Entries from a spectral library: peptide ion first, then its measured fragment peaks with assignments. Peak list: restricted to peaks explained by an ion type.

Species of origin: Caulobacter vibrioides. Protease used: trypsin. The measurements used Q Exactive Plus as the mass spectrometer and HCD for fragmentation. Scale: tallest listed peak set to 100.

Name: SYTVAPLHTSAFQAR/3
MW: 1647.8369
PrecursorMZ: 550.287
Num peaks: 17
120.081 21 imm. F
136.076 38 imm. Y
173.129 19 int TV-CO
175.120 6 y1
183.112 7 int TV-H2O
201.123 19 int TV
223.108 100 a2
251.102 10 b2
450.228 7 y8-H2O(2+)
450.730 8 y8-H2O(2+) 13C
459.235 23 y8(2+)
555.794 8 y10-NH3(2+)
564.300 23 y10(2+)
599.816 11 y11(2+)
679.354 17 y6
780.402 32 y7
917.462 11 y8
Estimated confidence: confident, 99%

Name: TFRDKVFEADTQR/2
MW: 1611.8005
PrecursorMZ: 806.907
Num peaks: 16
112.087 10 imm. R-NH3
120.081 9 imm. F
158.092 8 y1-NH3
175.119 81 y1
221.129 10 a2
272.135 7 int RD
404.225 100 y3
520.254 10 b4
590.290 13 y5
797.902 24 prec-H2O(2+)
798.397 72 prec-NH3(2+)
866.399 24 y7
1023.529 12 b8
1093.562 25 y9
1208.599 13 y10
1209.588 69 b10
Estimated confidence: confident, 99%

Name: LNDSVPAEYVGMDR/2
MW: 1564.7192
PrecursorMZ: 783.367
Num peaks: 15
136.075 2 imm. Y
169.097 4 int PA
175.118 14 y1
211.108 3 b2-NH3
228.134 13 b2
230.078 4 int ND
326.135 2 b3-NH3
343.161 9 b3
412.182 11 b4-H2O
430.192 8 b4
511.253 3 b5-H2O
740.336 8 y6
869.378 3 y7
1037.471 100 y9
1338.590 3 y12
Estimated confidence: confident, 99%

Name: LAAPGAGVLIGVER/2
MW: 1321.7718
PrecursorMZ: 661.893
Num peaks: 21
127.086 6 int PG-CO
155.081 20 int PG
157.133 17 a2
175.119 13 y1
185.128 69 b2
226.118 30 int APG
256.165 13 b3
283.141 14 int PGAG
382.208 24 int PGAGV
460.251 31 y4
495.293 10 int PGAGVL
525.308 4 y11-H2O(2+)
534.314 100 y11(2+)
569.834 11 y12(2+)
573.335 22 y5
686.420 42 y6
785.490 11 y7
842.507 38 y8
913.548 22 y9
970.570 42 y10
1067.621 53 y11
Estimated confidence: confident, 99%

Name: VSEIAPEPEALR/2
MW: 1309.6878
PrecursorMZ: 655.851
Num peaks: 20
102.055 14 imm. E
159.113 3 a2
169.097 12 b2-H2O
175.119 6 y1
187.108 9 b2
199.072 3 int SE-H2O
215.138 6 int EI-CO
217.081 11 int SE
227.101 5 int PE
243.133 4 int EI
298.140 33 b3-H2O
312.156 3 int SEI-H2O
316.150 19 b3
330.165 13 int SEI
406.219 4 y7(2+)
429.234 3 b4
585.335 27 y5
811.431 100 y7
882.466 38 y8
995.544 5 y9
Estimated confidence: confident, 99%